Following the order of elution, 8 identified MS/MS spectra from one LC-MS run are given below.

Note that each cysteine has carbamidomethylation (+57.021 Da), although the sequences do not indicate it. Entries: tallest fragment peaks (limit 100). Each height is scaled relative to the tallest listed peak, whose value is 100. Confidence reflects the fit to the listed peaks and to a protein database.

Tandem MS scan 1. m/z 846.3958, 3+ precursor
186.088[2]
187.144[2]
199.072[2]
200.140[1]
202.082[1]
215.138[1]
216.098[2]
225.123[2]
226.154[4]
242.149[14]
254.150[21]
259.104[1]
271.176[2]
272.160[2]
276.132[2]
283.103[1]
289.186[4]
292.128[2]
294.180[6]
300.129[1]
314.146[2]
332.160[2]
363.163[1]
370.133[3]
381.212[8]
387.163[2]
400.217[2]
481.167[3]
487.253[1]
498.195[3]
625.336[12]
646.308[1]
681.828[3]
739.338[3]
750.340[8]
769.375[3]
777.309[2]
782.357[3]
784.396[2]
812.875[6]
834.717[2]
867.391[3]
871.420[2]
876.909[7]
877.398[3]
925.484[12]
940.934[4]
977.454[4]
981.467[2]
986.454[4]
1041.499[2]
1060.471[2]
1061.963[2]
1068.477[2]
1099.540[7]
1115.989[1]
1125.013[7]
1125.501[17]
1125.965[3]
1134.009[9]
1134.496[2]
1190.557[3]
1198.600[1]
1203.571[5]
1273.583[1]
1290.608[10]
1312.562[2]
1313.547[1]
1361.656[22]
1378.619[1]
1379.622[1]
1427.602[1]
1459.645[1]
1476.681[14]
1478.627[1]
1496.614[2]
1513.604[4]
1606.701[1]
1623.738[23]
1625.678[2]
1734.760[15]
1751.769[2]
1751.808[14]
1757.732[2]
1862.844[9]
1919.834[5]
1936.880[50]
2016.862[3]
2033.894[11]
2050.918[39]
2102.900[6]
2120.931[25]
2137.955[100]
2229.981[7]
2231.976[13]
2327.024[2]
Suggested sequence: KM(+15.99)M(+15.99)TPTYGPDGQVLDSPYTFTR
Confidence: fairly confident, 90%
Precursor error: +1.6 ppm
Ion assignments:
784.40 → y6
871.42 → y7
986.45 → y8
1099.54 → y9
1198.60 → y10
276.13 → b2
877.40 → b16(2+)
867.39 → b7-H2O

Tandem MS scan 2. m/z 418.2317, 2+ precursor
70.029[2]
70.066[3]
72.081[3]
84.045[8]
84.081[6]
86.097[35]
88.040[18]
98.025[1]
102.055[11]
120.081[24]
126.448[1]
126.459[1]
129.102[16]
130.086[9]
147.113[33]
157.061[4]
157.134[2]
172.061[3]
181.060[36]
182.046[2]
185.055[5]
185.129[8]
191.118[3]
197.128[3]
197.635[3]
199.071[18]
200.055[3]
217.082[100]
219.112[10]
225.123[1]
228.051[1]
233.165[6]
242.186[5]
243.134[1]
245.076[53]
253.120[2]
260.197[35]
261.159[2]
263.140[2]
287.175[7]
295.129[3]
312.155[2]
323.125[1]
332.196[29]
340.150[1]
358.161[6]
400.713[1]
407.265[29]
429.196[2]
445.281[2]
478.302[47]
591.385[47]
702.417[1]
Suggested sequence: DELAFLK
Confidence: confident, 99%
Precursor error: +0.2 ppm
Ion assignments:
147.11 → y1
260.20 → y2
407.27 → y3
478.30 → y4
591.39 → y5
245.08 → b2
358.16 → b3
429.20 → b4
129.10 → y1-H2O
130.09 → y1-NH3
242.19 → y2-H2O
702.42 → y6-H2O
340.15 → b3-H2O
88.04 → a1
217.08 → a2
157.13 → internal-LA-CO
185.13 → internal-LA
191.12 → internal-AF-CO
219.11 → internal-AF
225.12 → internal-EL-H2O
233.17 → internal-FL-CO
243.13 → internal-EL
261.16 → internal-FL
332.20 → internal-LAF
445.28 → internal-LAFL
84.05 → immonium E-H2O
84.08 → immonium K-NH3
86.10 → immonium L/I
102.06 → immonium E
120.08 → immonium F

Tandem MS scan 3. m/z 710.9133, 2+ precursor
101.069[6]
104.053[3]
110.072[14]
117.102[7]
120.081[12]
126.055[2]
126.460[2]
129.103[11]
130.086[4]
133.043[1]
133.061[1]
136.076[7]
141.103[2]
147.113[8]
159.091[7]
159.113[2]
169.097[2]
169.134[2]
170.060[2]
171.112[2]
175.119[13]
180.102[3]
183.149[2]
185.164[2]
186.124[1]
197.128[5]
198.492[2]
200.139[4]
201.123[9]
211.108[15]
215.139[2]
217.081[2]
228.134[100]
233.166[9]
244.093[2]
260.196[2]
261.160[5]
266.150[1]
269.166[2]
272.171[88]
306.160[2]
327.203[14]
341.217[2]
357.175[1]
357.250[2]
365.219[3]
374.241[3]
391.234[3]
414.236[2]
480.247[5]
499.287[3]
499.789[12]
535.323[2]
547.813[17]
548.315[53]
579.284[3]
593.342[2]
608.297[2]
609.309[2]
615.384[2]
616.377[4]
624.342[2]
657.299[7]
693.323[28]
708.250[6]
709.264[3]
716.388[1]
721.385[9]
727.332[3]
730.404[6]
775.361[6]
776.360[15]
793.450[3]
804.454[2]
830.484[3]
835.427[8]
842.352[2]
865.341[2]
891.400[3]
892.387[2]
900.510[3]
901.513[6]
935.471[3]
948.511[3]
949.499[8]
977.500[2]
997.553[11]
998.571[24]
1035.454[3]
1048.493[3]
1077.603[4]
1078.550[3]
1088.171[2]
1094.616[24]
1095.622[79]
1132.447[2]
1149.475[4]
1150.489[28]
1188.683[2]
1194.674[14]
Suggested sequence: VQVPPAVDQINIK
Confidence: confident, 99%
Precursor error: +2.4 ppm
Ion assignments:
147.11 → y1
260.20 → y2
374.24 → y3
615.38 → y5
730.40 → y6
900.51 → y8
997.55 → y9
499.29 → y9(2+)
1094.62 → y10
547.81 → y10(2+)
228.13 → b2
327.20 → b3
129.10 → y1-H2O
130.09 → y1-NH3
1077.60 → y10-NH3
211.11 → b2-NH3
200.14 → a2
266.15 → internal-PPA
341.22 → internal-INI
357.18 → internal-DQI
365.22 → internal-VPPA
480.25 → internal-PPAVD
101.07 → immonium Q

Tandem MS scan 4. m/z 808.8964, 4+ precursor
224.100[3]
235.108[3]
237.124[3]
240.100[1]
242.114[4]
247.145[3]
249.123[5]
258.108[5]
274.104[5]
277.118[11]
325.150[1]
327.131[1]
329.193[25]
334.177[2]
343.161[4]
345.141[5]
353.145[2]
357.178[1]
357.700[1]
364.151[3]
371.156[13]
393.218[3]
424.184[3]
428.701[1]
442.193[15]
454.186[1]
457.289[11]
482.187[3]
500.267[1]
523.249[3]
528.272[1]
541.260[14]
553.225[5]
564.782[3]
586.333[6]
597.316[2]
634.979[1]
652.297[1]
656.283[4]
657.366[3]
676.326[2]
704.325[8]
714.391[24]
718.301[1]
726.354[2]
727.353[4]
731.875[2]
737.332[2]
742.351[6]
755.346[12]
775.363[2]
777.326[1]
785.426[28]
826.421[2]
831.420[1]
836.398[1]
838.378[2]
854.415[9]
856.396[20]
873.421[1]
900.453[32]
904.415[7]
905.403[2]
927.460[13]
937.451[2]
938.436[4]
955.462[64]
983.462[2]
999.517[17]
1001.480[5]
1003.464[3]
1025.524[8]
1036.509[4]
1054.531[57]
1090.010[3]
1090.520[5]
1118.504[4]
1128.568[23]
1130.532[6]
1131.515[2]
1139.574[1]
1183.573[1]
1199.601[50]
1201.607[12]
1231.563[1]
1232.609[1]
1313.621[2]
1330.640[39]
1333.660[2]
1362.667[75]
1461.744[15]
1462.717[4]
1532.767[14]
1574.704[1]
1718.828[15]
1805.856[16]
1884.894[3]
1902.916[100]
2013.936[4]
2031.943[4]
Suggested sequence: TVEQFHNVVFEPSGEAVYAEVDAGAEKPGR
Confidence: confident, 99%
Precursor error: +2.9 ppm
Ion assignments:
329.19 → y3
457.29 → y4
586.33 → y5
657.37 → y6
714.39 → y7
357.70 → y7(2+)
785.43 → y8
393.22 → y8(2+)
900.45 → y9
999.52 → y10
500.27 → y10(2+)
1128.57 → y11
564.78 → y11(2+)
1199.60 → y12
1362.67 → y13
1461.74 → y14
1532.77 → y15
831.42 → y16(2+)
1718.83 → y17
1805.86 → y18
1902.92 → y19
634.98 → y19(3+)
2031.94 → y20
1090.01 → y21(2+)
742.35 → b6
856.40 → b7
428.70 → b7(2+)
955.46 → b8
1054.53 → b9
1201.61 → b10
1330.64 → b11
1884.89 → y19-H2O
2013.94 → y20-H2O
1130.53 → y22-H2O(2+)
838.38 → b7-H2O
937.45 → b8-H2O
938.44 → b8-NH3
1036.51 → b9-H2O
1183.57 → b10-H2O
1313.62 → b11-NH3
235.11 → internal-YA
240.10 → internal-EQ-H2O
242.11 → internal-PSG
247.15 → internal-VF
249.12 → internal-FE-CO
258.11 → internal-EQ
274.10 → internal-SGE
277.12 → internal-FE
334.18 → internal-AVY
343.16 → internal-VDAG
345.14 → internal-SGEA
357.18 → internal-VEQ
364.15 → internal-YAE
371.16 → internal-EPSG
442.19 → internal-PSGEA
541.26 → internal-PSGEAV
1090.52 → y21(2+) M+1

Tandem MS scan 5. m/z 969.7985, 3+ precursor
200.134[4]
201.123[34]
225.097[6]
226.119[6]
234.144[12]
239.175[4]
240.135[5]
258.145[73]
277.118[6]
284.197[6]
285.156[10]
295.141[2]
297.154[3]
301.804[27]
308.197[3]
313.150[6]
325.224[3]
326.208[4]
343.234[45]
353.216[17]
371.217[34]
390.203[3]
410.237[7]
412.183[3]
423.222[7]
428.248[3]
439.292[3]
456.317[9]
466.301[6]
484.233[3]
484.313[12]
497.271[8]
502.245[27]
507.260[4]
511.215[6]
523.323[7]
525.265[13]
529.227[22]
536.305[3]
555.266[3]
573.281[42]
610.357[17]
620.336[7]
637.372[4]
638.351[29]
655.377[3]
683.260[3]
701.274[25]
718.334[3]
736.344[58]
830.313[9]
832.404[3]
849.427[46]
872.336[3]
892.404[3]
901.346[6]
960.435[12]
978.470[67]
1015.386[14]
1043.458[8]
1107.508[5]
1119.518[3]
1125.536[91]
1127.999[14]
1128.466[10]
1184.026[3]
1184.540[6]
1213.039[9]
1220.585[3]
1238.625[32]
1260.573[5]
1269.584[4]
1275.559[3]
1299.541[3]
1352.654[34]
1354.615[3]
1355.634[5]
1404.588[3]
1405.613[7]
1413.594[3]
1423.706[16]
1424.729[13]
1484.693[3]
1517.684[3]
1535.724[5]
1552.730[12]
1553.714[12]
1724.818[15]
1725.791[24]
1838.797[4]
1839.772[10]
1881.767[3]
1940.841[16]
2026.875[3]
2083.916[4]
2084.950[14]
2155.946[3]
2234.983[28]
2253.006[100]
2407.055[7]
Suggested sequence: SLGILGNPAGSTDGDEANLFELYAMHSK
Confidence: confident, 99%
Precursor error: -0.7 ppm
Ion assignments:
234.14 → y2
502.25 → y4
573.28 → y5
736.34 → y6
849.43 → y7
978.47 → y8
1125.54 → y9
1238.63 → y10
1352.65 → y11
1423.71 → y12
1552.73 → y13
1724.82 → y15
1940.84 → y17
2155.95 → y20
2253.01 → y21
1184.03 → y22(2+)
201.12 → b2
258.15 → b3
484.31 → b5
655.38 → b7
1355.63 → b15
1484.69 → b16
484.23 → y4-H2O
555.27 → y5-H2O
718.33 → y6-H2O
832.40 → y7-NH3
1535.72 → y13-NH3
2234.98 → y21-H2O
2407.06 → y23-NH3
1260.57 → y24-NH3(2+)
240.14 → b3-H2O
353.22 → b4-H2O
466.30 → b5-H2O
523.32 → b6-H2O
637.37 → b7-H2O
638.35 → b7-NH3
456.32 → a5
225.10 → internal-HS
226.12 → internal-PAG
277.12 → internal-FE
284.20 → internal-LGI
285.16 → internal-LGN
313.15 → internal-PAGS
390.20 → internal-LFE
529.23 → internal-PAGSTD

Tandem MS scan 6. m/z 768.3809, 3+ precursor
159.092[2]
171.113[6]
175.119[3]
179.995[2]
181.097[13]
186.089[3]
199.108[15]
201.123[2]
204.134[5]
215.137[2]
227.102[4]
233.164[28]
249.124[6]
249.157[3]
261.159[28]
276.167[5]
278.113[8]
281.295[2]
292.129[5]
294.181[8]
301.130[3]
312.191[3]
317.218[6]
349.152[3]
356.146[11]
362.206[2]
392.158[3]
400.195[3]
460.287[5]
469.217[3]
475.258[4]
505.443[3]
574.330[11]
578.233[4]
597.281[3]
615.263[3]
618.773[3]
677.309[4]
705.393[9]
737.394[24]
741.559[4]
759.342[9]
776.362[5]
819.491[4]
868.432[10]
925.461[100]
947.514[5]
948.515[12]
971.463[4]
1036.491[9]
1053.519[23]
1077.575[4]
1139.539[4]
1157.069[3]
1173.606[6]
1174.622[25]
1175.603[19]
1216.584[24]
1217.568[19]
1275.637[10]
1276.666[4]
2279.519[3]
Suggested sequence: YNNWVVPTIYQGMYNAITR
Confidence: confident, 99%
Precursor error: +0.2 ppm
Ion assignments:
175.12 → y1
276.17 → y2
460.29 → y4
574.33 → y5
737.39 → y6
868.43 → y7
925.46 → y8
1053.52 → y9
1216.58 → y10
278.11 → b2
392.16 → b3
578.23 → b4
677.31 → b5
776.36 → b6
1036.49 → y9-NH3
759.34 → b6-NH3
171.11 → internal-PT-CO
181.10 → internal-PT-H2O
186.09 → internal-QG
199.11 → internal-PT
215.14 → internal-TI
292.13 → internal-YQ
294.18 → internal-PTI-H2O
301.13 → internal-NW
312.19 → internal-PTI
349.15 → internal-YQG
400.20 → internal-NWV
475.26 → internal-PTIY
159.09 → immonium W

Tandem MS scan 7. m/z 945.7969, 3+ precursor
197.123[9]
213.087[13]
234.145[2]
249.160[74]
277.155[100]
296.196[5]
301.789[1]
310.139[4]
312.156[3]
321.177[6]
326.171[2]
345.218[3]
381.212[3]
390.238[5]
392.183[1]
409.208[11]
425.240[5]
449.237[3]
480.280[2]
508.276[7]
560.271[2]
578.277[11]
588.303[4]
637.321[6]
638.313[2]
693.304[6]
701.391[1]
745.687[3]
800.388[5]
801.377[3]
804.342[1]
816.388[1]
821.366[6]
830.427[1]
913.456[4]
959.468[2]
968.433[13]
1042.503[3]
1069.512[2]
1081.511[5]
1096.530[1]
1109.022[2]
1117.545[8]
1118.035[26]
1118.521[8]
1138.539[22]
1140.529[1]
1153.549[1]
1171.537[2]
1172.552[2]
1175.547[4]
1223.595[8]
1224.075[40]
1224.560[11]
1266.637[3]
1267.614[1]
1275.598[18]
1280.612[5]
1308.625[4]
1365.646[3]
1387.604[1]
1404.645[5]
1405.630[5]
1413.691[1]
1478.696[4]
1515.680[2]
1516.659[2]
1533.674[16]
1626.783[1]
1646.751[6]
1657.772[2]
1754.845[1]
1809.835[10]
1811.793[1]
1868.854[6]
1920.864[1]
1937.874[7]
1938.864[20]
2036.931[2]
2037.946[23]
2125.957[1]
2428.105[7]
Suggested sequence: YLIPDPVVEYIEEHGLFQDEQSSK
Confidence: confident, 99%
Precursor error: +1.3 ppm
Ion assignments:
234.15 → y2
321.18 → y3
449.24 → y4
578.28 → y5
693.30 → y6
821.37 → y7
968.43 → y8
1081.51 → y9
1138.54 → y10
1275.60 → y11
638.31 → y11(2+)
1404.65 → y12
1533.67 → y13
1646.75 → y14
1809.84 → y15
1938.86 → y16
2037.95 → y17
1117.55 → y19(2+)
1223.60 → y21(2+)
277.16 → b2
390.24 → b3
1754.85 → b15
560.27 → y5-H2O
804.34 → y7-NH3
1387.60 → y12-NH3
1515.68 → y13-H2O
1516.66 → y13-NH3
1920.86 → y16-H2O
1109.02 → y19-NH3(2+)
2428.11 → y21-H2O
249.16 → a2
213.09 → internal-PD
296.20 → internal-PVV
310.14 → internal-PDP
312.16 → internal-DPV
326.17 → internal-IPD
392.18 → internal-VEY
409.21 → internal-PDPV
425.24 → internal-PVVE
508.28 → internal-PDPVV
588.30 → internal-PVVEY
637.32 → internal-PDPVVE
701.39 → internal-PVVEYI

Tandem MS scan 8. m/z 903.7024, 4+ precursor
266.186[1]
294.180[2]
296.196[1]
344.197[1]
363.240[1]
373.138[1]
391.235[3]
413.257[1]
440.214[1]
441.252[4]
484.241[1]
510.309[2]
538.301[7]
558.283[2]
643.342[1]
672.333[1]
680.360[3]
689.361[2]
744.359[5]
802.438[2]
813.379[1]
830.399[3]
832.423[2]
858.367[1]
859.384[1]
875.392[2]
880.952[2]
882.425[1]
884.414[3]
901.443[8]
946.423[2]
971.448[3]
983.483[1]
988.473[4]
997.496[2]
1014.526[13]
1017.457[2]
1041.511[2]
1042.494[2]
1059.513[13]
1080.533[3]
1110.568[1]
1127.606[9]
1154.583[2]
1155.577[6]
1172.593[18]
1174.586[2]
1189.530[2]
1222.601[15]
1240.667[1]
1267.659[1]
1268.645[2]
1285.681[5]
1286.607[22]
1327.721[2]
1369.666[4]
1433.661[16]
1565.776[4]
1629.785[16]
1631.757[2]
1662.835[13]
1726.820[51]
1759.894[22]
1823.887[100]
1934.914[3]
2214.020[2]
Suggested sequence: ASPDINNYLALIISSSEPPPVFPATASDWHM(+15.99)VR
Confidence: confident, 99%
Precursor error: +1.1 ppm
Ion assignments:
558.28 → y4
744.36 → y5
859.38 → y6
946.42 → y7
1017.46 → y8
1189.53 → y10
1286.61 → y11
1433.66 → y12
1629.79 → y14
1726.82 → y15
1823.89 → y16
2214.02 → y20
484.24 → b5
875.39 → b8
988.47 → b9
1059.51 → b10
1172.59 → b11
1285.68 → b12
680.36 → y5-CH4SO
882.43 → y7-CH4SO
1222.60 → y11-CH4SO
1369.67 → y12-CH4SO
1565.78 → y14-CH4SO
1662.84 → y15-CH4SO
1759.89 → y16-CH4SO
1934.91 → y17-H2O
858.37 → b8-NH3
971.45 → b9-NH3
1041.51 → b10-H2O
1042.49 → b10-NH3
1154.58 → b11-H2O
1155.58 → b11-NH3
1267.66 → b12-H2O
1268.65 → b12-NH3
294.18 → internal-PPV
344.20 → internal-PVF
391.24 → internal-PPPV
440.21 → internal-PDIN
441.25 → internal-PPVF
538.30 → internal-PPPVF

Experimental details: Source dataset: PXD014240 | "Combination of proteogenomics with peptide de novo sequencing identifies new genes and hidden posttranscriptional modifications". Origin (species): Sordaria macrospora. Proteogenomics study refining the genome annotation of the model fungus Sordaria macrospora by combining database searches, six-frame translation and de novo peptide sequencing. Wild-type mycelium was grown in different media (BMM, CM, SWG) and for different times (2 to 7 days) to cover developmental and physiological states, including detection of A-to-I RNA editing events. Sample details: strain: R19027 (wild type); genotype: wild type; genome: PRJNA391581; material: mycelium; time: 7 days; medium: BMM liquid medium; method: trypsin digestion, pH 8. Proteolysis: trypsin.